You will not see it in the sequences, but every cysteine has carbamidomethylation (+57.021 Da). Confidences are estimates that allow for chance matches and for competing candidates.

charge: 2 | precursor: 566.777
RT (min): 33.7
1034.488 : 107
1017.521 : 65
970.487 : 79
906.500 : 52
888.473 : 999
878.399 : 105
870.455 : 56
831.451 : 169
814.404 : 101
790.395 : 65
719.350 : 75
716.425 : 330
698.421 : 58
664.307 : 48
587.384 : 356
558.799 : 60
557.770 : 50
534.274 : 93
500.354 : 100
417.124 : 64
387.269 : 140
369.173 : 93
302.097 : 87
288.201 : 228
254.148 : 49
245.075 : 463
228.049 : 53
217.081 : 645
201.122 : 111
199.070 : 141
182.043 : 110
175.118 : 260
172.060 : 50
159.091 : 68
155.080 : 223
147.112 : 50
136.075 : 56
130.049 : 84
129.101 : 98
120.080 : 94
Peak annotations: y1 at 175.118, y2 at 288.201, y3 at 387.269, y4 at 500.354, y5 at 587.384, y6 at 716.425, y7 at 831.451, y8 at 888.473, y9 at 1017.521, b2 at 245.075, b3 at 302.097, b4 at 417.124, y6-H2O at 698.421, y8-H2O at 870.455, b2-NH3 at 228.049, a2 at 217.081, precursor-H2O²⁺ at 557.770, internal SL at 201.122
Proposed sequence: N(deam)EGDESLVLR
Confidence in the match: very likely, 95%
Monoisotopic mass: 1131.5408 Da | Share of listed intensity explained: 69% | Bonds covered: 9 of 9 | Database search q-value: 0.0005 | From protein: Guanyl-specific ribonuclease pgl-1 (pgl-1, Q9TZQ3) | Residues: 249-258 | Organism: Caenorhabditis elegans | Precursor neutral mass: 1131.539 Da

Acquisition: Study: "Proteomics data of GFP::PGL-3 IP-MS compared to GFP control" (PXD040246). The sample is from Caenorhabditis elegans. Recorded for this sample: material: embryos; treatment: heat stress (26 °C); extract: GFP-Trap immunoprecipitation. Proteins were subjected to digestion with trypsin. Instrument = Orbitrap Exploris 480; fragmentation = HCD.